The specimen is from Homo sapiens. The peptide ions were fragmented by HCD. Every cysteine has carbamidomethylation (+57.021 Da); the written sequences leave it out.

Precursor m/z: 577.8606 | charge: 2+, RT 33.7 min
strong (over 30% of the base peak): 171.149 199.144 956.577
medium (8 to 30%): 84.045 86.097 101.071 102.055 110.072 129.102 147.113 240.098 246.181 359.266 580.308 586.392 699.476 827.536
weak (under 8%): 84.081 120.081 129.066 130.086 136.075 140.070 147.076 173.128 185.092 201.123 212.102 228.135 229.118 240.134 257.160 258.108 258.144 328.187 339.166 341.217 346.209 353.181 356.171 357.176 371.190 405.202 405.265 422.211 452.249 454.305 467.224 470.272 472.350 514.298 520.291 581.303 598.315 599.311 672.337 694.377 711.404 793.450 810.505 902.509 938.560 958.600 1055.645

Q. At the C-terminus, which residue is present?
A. It is lysine (K).

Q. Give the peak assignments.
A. y1 = 147.113, y2 = 246.181, y3 = 359.266, y4 = 472.350, y5 = 586.392, y6 = 699.476, y7 = 827.536, y8 = 956.577, y9 = 1055.645, b2 = 199.144, b3 = 328.187, y1-H2O = 129.102, y1-NH3 = 130.086, y7-NH3 = 810.505, y8-H2O = 938.560, a2 = 171.149, internal VE-CO = 201.123, internal LN = 228.135, internal VE = 229.118, internal EQ-H2O = 240.098, internal EQ = 258.108, internal VEQ-H2O = 339.166, internal LNL = 341.217, internal EQL-H2O = 353.181, internal VEQ = 357.176, internal EQL = 371.190, internal LNLL = 454.305, imm E-H2O = 84.045, imm K-NH3 = 84.081, imm L/I = 86.097, imm Q = 101.071, imm E = 102.055

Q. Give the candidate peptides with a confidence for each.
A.
1. VVEQLNLLVK | very strong

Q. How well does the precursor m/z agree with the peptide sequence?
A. -0.4 ppm, based on a calculated m/z of 577.8608.

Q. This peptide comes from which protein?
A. Mannose-6-phosphate isomerase (MPI, P34949), residues 209 to 218.